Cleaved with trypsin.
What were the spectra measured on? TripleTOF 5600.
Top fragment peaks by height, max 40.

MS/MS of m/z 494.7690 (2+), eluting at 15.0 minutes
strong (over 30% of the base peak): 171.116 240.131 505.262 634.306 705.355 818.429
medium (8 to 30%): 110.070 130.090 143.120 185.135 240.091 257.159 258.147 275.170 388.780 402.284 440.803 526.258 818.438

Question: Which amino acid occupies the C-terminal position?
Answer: K = lysine.

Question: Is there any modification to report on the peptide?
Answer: The answer is no.

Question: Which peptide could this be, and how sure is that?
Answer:
#1 AVLAETEQK 0.99

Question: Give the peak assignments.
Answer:
275.170  y2
505.262  y4
634.306  y5
818.429  y7
258.147  y2-NH3
143.120  a2

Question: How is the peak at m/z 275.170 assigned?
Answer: What appears at m/z 275.170 is y2, namely the last 2 residues (QK), charge 1+.